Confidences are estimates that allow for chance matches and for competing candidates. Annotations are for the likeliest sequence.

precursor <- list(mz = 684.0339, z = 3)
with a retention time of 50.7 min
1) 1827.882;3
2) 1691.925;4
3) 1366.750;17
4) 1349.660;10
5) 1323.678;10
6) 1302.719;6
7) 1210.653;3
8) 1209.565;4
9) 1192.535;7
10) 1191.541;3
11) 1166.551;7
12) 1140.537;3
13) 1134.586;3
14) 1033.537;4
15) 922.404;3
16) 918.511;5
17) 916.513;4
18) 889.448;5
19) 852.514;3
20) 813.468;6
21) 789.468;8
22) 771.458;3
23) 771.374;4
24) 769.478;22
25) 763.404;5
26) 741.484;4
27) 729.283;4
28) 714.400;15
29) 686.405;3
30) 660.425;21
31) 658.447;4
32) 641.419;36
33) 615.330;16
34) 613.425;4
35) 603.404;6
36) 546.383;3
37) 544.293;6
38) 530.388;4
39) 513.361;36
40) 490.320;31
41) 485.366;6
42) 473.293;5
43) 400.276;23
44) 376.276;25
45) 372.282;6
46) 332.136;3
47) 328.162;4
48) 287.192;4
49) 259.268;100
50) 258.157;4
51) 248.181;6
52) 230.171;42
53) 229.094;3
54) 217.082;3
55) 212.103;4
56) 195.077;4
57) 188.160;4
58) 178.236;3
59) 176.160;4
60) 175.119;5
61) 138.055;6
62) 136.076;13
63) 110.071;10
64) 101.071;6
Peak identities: y1 +K(tmt) 376.276; y2 +N 490.320; y3 +L 603.404; y4 +G 660.425; y5 +E 789.468; y6 +E 918.511; y7 +D 1033.537; y8 +T 1134.586; b1 +(tmt)-G 287.192; b2 +L 400.276; b3 +I 513.361; b4 +Q 641.419; b5 +Q 769.478; b6 +M(ox) 916.513; y2-NH3 473.293; y5-H2O 771.458; b6-CH4SO 852.514; a2 372.282; a3 485.366; a4 613.425; a5 741.484; immonium Q 101.071; cleaved tag 230.171
Plausible peptides:
  (tmt)-GLIQQM(ox)TDEEGLNK(tmt) | 99%
Chemical formula: C81[13C]8H150N20[15N]2O30S
Calculated mass: 2049.0818 Da
Error: -0.9 ppm
Backbone bonds with an ion: 13 of 13
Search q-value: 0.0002
Organism: Bacillus subtilis
Order taken from the database: none

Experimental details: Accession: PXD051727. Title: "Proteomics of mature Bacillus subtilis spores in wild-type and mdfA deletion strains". The sample derives from Bacillus subtilis PY79. Recorded for this sample: strain: PY79; material: mature spores; extract: high pH reversed-phase peptide fraction; fraction: 2. The digesting enzyme was trypsin. Recorded on Orbitrap Fusion.